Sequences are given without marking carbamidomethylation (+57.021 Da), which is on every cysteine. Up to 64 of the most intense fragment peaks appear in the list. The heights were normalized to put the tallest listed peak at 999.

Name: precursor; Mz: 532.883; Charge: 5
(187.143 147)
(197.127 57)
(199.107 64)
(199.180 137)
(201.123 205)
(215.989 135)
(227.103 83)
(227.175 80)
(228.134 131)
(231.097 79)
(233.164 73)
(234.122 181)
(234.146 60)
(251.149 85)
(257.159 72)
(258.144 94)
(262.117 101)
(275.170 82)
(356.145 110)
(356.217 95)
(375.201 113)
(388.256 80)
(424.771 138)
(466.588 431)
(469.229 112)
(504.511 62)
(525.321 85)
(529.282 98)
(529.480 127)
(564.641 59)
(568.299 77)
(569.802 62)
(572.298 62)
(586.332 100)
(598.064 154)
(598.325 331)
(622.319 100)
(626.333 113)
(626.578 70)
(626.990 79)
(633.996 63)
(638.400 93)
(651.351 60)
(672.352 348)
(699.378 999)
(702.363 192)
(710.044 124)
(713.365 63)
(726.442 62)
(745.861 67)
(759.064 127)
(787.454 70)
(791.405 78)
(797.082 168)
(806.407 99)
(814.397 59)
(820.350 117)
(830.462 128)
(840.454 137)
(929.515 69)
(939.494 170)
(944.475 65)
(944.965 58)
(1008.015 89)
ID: GTINFLHADCDKFRHPLLHIQK (very strong, 99%)
Mods: only the fixed ones | Elemental formula: C120H186N36O31S | Cleavages seen: 11 of 21 | Precursor neutral mass: 2659.379 Da
Peak assignments: 275.170: y2, 388.256: y3, 525.321: y4, 638.400: y5, 424.771: y7(2+), 564.641: y13(3+), 939.494: y15(2+), 1008.015: y16(2+), 672.352: y16(3+), 710.044: y17(3+), 759.064: y18(3+), 797.082: y19(3+), 257.159: y2-H2O, 258.144: y2-NH3, 529.282: p-H2O(5+), 529.480: p-NH3(5+), 375.201: internal-INF

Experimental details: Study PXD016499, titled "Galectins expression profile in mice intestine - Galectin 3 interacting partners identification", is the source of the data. This sample is of Mus musculus origin. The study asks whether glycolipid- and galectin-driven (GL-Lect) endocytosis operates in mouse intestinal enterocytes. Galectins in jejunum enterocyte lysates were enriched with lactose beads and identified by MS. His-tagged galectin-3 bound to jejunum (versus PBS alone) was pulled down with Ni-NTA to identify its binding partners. Sample conditions: strain: C57BL/6; material: jejunum enterocytes. Enzyme used for proteolysis: trypsin. The fragmentation method was HCD.